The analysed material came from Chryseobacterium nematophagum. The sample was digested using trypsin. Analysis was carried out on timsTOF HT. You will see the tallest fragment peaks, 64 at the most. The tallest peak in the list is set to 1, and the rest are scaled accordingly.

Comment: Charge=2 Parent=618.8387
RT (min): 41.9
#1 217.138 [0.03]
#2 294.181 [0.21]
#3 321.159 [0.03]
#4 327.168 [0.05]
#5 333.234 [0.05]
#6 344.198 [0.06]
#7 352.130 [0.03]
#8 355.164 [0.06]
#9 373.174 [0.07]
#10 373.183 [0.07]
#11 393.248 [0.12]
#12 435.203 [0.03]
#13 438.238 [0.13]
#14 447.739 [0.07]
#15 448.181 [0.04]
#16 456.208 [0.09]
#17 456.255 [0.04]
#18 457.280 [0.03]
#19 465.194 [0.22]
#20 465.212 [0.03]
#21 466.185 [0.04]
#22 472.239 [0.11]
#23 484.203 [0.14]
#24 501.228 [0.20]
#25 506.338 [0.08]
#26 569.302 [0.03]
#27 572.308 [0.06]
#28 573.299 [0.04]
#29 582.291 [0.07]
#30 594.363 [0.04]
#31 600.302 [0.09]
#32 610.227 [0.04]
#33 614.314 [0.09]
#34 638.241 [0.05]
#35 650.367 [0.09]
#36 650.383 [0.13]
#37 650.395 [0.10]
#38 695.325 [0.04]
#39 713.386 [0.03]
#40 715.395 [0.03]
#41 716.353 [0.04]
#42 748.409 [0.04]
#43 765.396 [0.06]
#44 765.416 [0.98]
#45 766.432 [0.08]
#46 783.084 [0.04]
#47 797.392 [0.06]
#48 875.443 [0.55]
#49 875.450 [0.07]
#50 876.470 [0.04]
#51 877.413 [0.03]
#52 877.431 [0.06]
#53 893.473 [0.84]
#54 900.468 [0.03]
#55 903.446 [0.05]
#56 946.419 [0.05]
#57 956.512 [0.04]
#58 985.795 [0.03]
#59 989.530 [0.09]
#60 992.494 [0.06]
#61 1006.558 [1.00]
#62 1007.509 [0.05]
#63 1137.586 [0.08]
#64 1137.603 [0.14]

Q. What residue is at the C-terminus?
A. K, lysine.

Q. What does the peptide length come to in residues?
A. 11 residues in total.

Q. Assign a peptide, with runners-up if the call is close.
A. VMLQDGSIVFK
Confidence: 99%

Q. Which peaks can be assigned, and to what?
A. y2+ +FK at 294.181, y3+ +V at 393.248, y4+ +I at 506.338, y6+ +GS at 650.383, y7+ +D at 765.416, y8+ +Q at 893.473, y9+ +L at 1006.558, y10+ +M at 1137.603, y10++ at 569.302, b3+ +VML at 344.198, y8-H2O+ at 875.450, y8-H2O++ at 438.238, y9-NH3+ at 989.530, internal DGSI at 373.174

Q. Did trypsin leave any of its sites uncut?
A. Count: 0.

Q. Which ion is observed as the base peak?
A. The peak at m/z 1006.558 belongs to y9+, i.e. the last 9 residues (LQDGSIVFK), charge 1+.